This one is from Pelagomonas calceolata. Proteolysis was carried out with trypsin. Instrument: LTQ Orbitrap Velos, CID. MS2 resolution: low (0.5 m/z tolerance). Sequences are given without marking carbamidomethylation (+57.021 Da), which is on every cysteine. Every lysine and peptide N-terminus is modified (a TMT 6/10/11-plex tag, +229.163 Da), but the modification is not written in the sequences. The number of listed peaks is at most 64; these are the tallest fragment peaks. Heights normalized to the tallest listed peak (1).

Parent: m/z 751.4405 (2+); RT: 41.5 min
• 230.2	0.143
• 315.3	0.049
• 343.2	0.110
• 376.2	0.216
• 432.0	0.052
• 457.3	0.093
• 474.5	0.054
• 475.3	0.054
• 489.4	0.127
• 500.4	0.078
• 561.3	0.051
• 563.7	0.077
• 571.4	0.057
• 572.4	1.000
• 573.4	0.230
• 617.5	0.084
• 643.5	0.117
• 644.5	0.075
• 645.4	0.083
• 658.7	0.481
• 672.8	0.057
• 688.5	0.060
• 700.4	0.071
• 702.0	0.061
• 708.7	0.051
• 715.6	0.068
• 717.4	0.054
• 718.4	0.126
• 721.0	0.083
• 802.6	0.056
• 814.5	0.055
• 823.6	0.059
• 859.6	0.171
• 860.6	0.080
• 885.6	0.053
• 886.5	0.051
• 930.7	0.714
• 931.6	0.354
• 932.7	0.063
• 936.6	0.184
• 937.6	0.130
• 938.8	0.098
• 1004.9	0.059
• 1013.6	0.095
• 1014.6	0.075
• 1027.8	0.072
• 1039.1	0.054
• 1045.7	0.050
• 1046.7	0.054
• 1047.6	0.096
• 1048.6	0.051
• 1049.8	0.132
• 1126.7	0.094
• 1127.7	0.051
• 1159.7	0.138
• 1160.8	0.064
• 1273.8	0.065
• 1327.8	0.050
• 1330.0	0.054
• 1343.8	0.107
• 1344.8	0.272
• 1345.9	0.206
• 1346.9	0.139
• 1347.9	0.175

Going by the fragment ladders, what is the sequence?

The uncharged mass of the precursor at m/z 751.4405 (2+) is 1500.866 Da.

The y ions, taken from the C-terminus, build up from water plus a proton (19.018):
y1 376.2: +357.2 = K(+229.16)
y2 489.4: +113.2 = L/I
y3 617.5: +128.1 = Q
y4 688.5: +71.0 = A
y 802.6: +114.1 = a mass that would fit N, or G + G
y 859.6: +57.0 = G
y 930.7: +71.1 = A
y 1045.7: +115.0 = D
y 1159.7: +114.0 = N
From the last y ion to the intact peptide (MH+): 342.2 = L/I with the terminal +229.16

b series read N-terminus first; origin at a proton (1.007):
b1 343.2: +342.2 = L/I with the terminal +229.16
b2 457.3: +114.1 = N
b3 572.4: +115.1 = D
b4 643.5: +71.1 = A
b5 700.4: +56.9 = G
b 814.5: +114.1 = a mass that would fit N, or G + G
b 885.6: +71.1 = A
b 1013.6: +128.0 = Q
b 1126.7: +113.1 = L/I
From the last b ion up to MH+ less water: 357.2 = K(+229.16)

These steps get as far as LNDAG<114.1>AQLK, leaving the gaps open. Leu and Ile weigh the same, so both are written L.

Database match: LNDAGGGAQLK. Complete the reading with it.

114.1 Da is GG, whose residues add up to 114.043.
Peptide mass: 1500.867 Da (calculated).

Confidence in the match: almost certain, 99%
Assigned peaks: b3 at 572.4; y8 at 930.7; y8 isotope at 931.6; b3 isotope at 573.4; y1 at 376.2; y7 at 859.6; y10 at 1159.7; y2 at 489.4; b4 at 643.5; b1 at 343.2; b9 at 1013.6; b10 at 1126.7; b2 at 457.3; y3 at 617.5; y7 isotope at 860.6; b9 isotope at 1014.6; b5 at 700.4; y10 isotope at 1160.8; y4 at 688.5; y6 at 802.6; b7 at 814.5; b8 at 885.6; b10 isotope at 1127.7; y9 at 1045.7; a1 at 315.3